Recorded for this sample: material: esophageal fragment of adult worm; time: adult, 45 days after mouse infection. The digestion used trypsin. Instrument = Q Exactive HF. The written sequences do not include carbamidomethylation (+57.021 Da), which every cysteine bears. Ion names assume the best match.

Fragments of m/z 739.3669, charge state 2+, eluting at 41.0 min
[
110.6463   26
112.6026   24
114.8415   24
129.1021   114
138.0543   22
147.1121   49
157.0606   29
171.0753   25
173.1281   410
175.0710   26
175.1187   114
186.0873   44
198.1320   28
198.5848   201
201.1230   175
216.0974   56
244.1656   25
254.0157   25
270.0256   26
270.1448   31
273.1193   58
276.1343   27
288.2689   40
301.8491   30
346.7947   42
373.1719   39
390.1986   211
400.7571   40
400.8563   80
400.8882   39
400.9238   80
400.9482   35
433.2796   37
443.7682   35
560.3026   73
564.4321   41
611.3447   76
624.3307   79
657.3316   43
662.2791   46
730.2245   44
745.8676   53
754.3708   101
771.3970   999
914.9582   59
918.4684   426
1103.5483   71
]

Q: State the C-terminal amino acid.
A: Lysine [K].

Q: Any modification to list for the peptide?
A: No.

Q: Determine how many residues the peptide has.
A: 14 residues.

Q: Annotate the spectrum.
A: y(1)-H2O+ at 129.10, y(1)+ at 147.11, int. SS-H2O at 157.06, a(2)+ at 173.13, int. SS at 175.07, int. GQ at 186.09, b(2)+ at 201.12, b(3)-H2O+ at 270.14, int. SGQ at 273.12, int. QF at 276.13, y(3)-NH3+ at 373.17, y(3)+ at 390.20, y(5)+ at 560.30, y(7)-NH3+ at 754.37, y(7)+ at 771.40, y(8)+ at 918.47, y(10)+ at 1103.55

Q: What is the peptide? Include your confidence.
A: {"SLSSGQFPNGINEK": 0.99}

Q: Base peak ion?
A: m/z 771.3970, ion y(7)+, the last 7 residues (PNGINEK), charge 1+.

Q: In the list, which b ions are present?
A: b2.

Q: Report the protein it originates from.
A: Glycylpeptide N-tetradecanoyltransferase (A0A3Q0KKD2), residues 35 to 48.

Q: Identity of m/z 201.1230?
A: The identity of the m/z 201.1230 peak is b(2)+: the first 2 residues (SL), charge 1+.